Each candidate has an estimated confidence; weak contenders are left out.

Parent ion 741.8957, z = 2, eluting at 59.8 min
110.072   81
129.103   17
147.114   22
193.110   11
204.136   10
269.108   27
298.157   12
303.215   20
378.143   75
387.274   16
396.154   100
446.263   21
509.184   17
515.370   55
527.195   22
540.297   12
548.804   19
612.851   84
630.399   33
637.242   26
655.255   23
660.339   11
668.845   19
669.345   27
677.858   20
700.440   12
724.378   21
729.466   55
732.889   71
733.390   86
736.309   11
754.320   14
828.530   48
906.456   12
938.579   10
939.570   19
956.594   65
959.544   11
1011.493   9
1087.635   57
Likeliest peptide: EEHMQVVDLVRK
Certainty: near certain
Error: +7.3 ppm; Share of listed intensity explained: 85%; Protein match: Na(+)/H(+) exchange regulatory cofactor NHE-RF3 (PDZK1, Q5T2W1); Residues: 66-77; Taxon: Homo sapiens; Order taken from the database: L9-V10
Fragment assignments: 110.072 -> imm. H, 129.103 -> y1-H2O, 147.114 -> y1, 269.108 -> int. HM, 303.215 -> y2, 378.143 -> b3-H2O, 396.154 -> b3, 509.184 -> b4-H2O, 515.370 -> y4, 527.195 -> b4, 612.851 -> y10(2+), 630.399 -> y5, 637.242 -> b5-H2O, 655.255 -> b5, 668.845 -> b11(2+), 669.345 -> b11(2+) iso1, 729.466 -> y6, 732.889 -> prec-H2O(2+), 733.390 -> prec-H2O(2+) iso1, 736.309 -> b6-H2O, 754.320 -> b6, 828.530 -> y7, 938.579 -> y8-H2O, 939.570 -> y8-NH3, 956.594 -> y8, 1087.635 -> y9

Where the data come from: The sample originates from Homo sapiens. Experimental condition: method: Q Exactive, LC-MS/MS. Protein cleavage by trypsin. Fragmentation technique: HCD.